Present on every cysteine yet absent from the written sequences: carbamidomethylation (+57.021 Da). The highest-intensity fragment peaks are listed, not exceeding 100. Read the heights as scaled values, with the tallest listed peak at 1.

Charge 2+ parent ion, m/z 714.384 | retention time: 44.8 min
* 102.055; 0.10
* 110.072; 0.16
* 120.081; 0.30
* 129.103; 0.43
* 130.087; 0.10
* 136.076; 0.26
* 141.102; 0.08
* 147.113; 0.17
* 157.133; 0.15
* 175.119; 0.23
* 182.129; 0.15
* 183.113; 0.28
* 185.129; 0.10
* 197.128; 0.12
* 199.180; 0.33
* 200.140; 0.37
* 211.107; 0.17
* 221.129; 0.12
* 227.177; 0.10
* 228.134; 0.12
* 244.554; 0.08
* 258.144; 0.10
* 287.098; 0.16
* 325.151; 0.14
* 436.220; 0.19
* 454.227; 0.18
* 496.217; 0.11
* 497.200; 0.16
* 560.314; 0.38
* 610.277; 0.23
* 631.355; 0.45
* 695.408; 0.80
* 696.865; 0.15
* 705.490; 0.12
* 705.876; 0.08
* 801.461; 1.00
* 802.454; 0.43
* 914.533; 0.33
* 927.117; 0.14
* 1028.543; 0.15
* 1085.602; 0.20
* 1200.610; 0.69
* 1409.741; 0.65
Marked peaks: 175.119 (y1 +R), 560.314 (y5), 631.355 (y6 +A), 801.461 (y8 +GL), 914.533 (y9 +L), 1085.602 (y11 +GN), 1200.610 (y12 +D), 228.134 (b2 +QV), 211.107 (b2-NH3), 325.151 (b3-H2O), 496.217 (b5-H2O), 497.200 (b5-NH3), 610.277 (b6-NH3), 200.140 (a2), 705.876 (precursor-NH3^2), 157.133 (internal LA-CO), 185.129 (internal LA), 287.098 (internal DGN)
Best candidate: QVDGNLGLAGNLTR
Match probability: 0.99
PTMs: none
Calculated mass: 1426.7528 Da
Share of listed intensity explained: 47%
Backbone bonds with an ion: 7 of 13
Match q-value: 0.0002
Organism: Candida albicans

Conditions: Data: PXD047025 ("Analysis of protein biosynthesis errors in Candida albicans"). The biological source of the sample is Candida albicans. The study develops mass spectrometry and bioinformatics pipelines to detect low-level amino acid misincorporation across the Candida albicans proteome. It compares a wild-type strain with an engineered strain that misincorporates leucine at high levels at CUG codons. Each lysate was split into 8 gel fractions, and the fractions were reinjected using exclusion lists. Experimental condition: strain: T0; genotype: wild type; material: cells; medium: YPD; time: exponential phase (OD 1.0-1.5). Proteolytic enzyme: trypsin. What were the spectra measured on? Q Exactive.